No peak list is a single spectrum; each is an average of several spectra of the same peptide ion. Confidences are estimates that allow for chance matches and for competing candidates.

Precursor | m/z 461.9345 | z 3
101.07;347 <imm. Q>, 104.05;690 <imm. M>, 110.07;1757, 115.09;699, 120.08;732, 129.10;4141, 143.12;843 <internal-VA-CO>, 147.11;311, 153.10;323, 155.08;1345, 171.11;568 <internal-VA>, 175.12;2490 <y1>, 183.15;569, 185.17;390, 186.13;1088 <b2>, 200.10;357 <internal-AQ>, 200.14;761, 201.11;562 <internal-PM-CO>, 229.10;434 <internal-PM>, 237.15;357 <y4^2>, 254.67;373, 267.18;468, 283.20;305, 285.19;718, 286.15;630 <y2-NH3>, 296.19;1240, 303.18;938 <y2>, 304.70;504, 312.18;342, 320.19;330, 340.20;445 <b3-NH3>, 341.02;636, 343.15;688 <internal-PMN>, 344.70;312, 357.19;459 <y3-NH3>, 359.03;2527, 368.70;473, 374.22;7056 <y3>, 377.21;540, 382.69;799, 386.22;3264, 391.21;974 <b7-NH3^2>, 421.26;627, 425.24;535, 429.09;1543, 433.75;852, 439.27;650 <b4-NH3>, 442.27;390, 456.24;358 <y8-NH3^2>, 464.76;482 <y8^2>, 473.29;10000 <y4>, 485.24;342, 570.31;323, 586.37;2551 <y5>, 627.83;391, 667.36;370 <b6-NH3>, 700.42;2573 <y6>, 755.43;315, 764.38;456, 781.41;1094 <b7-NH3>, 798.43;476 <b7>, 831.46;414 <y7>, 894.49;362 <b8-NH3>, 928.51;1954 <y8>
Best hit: KGK[+43.0058]VPMNIVAQR, probability 95%
Modified residues: carbamylation on K3
Cleavages seen: 9 of 11
Order not fixed by the main ion series: K1-G2, K3-V4

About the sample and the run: Organism of origin: Escherichia coli. Fragmented by HCD.